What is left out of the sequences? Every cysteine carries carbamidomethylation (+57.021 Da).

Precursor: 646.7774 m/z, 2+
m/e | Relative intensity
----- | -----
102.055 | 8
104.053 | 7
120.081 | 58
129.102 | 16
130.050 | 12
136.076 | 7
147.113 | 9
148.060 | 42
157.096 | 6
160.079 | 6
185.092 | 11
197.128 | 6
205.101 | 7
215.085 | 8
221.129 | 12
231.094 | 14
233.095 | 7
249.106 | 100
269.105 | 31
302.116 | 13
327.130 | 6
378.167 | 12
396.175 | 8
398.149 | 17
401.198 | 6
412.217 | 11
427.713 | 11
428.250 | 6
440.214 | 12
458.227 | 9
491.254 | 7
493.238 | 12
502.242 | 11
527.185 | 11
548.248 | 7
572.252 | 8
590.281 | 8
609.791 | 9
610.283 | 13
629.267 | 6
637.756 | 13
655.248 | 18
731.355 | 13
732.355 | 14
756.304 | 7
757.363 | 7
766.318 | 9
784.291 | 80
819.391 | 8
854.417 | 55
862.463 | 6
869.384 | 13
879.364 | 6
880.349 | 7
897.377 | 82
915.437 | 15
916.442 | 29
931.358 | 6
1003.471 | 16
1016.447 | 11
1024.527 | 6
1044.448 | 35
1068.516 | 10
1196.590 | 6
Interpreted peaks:
y(1) +E 148.060
y(2) +T 249.106
y(3) +F 396.175
b(2) +MH 269.105
b(3) +E 398.149
b(4) +E 527.185
b(5) +Q 655.248
b(6) +E 784.291
b(7) +L 897.377
b(8) +F 1044.448
y(1)-H2O 130.050
y(2)-H2O 231.094
y(3)-H2O 378.167
y(4)-H2O 491.254
y(9)-H2O^2+ 572.252
b(7)-H2O 879.364
b(7)-NH3 880.349
a(6) 756.304
a(7) 869.384
a(8) 1016.447
Imm-E 102.055
Imm-M 104.053
Imm-F 120.081
Interpretation: MHEEQELFTE, confident
PTMs: none | Molecular formula: C55H81N13O21S | Bond coverage: 8 of 9 | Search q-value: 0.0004 | Measured neutral mass: 1291.540 Da | Peptide ends: one end was not made by the enzyme

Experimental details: Conditions of this sample: run type: standard; material: synthetic tryptic peptide pool. Mass spectrometer Orbitrap Fusion ETD, fragmentation HCD. These are synthetic peptides, not a digest.